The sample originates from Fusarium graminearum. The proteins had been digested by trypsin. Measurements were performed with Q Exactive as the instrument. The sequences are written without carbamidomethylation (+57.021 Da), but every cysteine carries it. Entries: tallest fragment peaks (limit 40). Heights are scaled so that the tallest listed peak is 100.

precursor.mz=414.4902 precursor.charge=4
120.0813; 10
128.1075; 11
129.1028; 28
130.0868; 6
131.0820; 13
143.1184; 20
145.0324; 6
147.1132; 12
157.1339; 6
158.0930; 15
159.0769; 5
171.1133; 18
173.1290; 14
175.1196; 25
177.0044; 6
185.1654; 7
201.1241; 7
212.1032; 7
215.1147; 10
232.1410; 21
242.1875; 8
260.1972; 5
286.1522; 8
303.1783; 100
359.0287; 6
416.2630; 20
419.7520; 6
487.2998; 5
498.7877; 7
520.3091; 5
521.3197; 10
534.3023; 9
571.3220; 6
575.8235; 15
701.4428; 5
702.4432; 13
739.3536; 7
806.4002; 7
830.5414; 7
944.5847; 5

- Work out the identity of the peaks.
  120.0813: Imm-F; 131.0820: int(TG-CO); 143.1184: a2; 158.0930: y1-NH3; 159.0769: int(TG); 171.1133: b2; 175.1196: y1; 215.1147: y2-NH3; 232.1410: y2; 242.1875: int(LK); 286.1522: y3-NH3; 303.1783: y3; 416.2630: y4; 419.7520: b8^2+; 487.2998: y5; 498.7877: b10^2+; 534.3023: b11^2+; 571.3220: y6-NH3; 575.8235: b12-H2O^2+; 701.4428: b7

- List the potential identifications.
  AVLKFAAHTGATAIAGR
How sure: high

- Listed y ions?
  y1, y2, y3, y4 and y5.

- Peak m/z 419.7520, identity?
  m/z: 419.7520 | Ion: b8^2+ | Description: the first 8 residues (AVLKFAAH), charge 2+

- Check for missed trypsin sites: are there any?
  1 (after K4).

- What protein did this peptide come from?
  Small ribosomal subunit protein uS2 (RPS0, A0A2H3HG08, Gibberella zeae), residues 88 to 104.